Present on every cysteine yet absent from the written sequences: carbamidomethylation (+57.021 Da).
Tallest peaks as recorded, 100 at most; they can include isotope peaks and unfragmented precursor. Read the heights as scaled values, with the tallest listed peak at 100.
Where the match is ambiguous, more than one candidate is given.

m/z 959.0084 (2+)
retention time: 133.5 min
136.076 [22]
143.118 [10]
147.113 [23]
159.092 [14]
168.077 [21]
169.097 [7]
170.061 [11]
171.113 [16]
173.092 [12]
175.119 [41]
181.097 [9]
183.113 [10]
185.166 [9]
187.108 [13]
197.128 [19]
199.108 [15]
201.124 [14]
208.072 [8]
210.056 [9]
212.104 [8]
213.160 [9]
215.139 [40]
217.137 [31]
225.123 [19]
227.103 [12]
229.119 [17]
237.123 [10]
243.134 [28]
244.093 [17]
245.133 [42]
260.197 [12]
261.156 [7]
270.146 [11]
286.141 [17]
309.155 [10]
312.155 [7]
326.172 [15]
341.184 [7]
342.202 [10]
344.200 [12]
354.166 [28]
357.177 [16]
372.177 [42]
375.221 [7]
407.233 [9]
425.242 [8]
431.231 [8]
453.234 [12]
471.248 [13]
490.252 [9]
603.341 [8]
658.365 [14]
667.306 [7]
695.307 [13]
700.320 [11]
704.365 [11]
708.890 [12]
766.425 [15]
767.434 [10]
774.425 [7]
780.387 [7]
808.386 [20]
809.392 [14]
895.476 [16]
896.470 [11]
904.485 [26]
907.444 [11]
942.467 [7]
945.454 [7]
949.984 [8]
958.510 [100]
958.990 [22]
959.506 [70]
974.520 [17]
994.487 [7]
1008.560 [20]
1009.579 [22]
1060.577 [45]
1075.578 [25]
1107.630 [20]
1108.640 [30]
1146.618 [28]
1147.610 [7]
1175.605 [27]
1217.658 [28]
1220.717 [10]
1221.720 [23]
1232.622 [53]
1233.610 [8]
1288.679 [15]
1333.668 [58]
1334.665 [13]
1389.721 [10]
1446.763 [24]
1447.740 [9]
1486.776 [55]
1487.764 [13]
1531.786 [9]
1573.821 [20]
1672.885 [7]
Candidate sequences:
* MLVSPTAAATSIEQQTIR (prob. 99%)
Error: -0.8 ppm | Intensity explained: 22% | Cleavages seen: 11 of 17 | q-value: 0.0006 | From protein: Protein ctg-1 (ctg-1, O17907) | Protein positions: 1-18 | Residues the ladder does not order: M1-L2, S11-I12, E13-I17
Peak labels: y1 at 175.12, a2 at 217.14, b2 at 245.13, int PTA at 270.15, int SPT at 286.14, int PTAA at 341.18, b3 at 344.20, int SPTA at 357.18, b4 at 431.23, y6 at 774.43, y8 at 974.52, y9 at 1075.58, y10 at 1146.62, y11 at 1217.66, y12 at 1288.68, y13 at 1389.72, y14 at 1486.78, y15 at 1573.82, y16 at 1672.89

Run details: The study covers Caenorhabditis elegans and Homo sapiens. Peptides were produced with trypsin as the protease. Instrument: Q Exactive HF; fragmentation: HCD.